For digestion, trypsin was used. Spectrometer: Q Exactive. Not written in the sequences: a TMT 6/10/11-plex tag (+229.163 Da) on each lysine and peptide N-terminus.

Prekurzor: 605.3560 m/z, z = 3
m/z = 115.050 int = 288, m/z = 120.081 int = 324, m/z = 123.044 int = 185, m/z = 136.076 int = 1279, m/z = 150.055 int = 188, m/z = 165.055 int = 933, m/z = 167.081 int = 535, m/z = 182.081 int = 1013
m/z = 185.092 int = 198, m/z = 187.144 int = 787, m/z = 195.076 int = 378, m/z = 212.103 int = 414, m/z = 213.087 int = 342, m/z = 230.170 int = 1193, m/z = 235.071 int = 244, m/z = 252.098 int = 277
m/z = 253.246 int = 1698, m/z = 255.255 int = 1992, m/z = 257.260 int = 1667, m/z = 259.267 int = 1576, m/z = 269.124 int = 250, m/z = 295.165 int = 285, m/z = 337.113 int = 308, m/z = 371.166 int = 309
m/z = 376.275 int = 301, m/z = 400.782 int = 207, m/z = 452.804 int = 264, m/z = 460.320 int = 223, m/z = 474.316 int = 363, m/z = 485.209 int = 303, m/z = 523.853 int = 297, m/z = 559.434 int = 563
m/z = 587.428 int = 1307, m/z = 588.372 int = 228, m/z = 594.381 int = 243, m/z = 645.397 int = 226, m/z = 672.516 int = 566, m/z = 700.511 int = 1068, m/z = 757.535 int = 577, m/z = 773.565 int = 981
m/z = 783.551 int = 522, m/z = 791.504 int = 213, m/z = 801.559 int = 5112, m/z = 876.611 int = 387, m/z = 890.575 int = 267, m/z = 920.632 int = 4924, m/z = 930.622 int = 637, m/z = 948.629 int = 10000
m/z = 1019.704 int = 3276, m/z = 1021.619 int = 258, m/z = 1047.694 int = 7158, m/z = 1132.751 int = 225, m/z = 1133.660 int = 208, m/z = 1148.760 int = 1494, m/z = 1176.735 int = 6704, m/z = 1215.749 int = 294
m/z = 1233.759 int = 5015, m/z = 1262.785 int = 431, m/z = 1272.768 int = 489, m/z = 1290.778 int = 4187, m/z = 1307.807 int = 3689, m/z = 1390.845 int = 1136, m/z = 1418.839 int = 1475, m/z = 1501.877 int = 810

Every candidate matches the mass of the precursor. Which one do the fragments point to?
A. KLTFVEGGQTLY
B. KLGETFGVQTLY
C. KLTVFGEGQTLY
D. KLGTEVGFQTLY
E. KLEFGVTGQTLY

A fits best. Matched b and y ions per candidate: 11 for A, 7 for B, 9 for C, 7 for D and 7 for E.

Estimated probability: 99%
Ions assigned: 182.081 (y1) | 295.165 (y2) | 587.428 (b1) | 700.511 (b2) | 801.559 (b3) | 948.629 (b4) | 1047.694 (b5) | 1176.735 (b6) | 1233.759 (b7) | 1290.778 (b8) | 1418.839 (b9) | 783.551 (b3-H2O) | 930.622 (b4-H2O) | 1215.749 (b7-H2O) | 1272.768 (b8-H2O) | 1501.877 (b10-H2O) | 559.434 (a1) | 672.516 (a2) | 773.565 (a3) | 920.632 (a4) | 1019.704 (a5) | 1262.785 (a8) | 1390.845 (a9) | 115.050 (int(GG)) | 120.081 (imm F) | 136.076 (imm Y) | 230.170 (tag ion)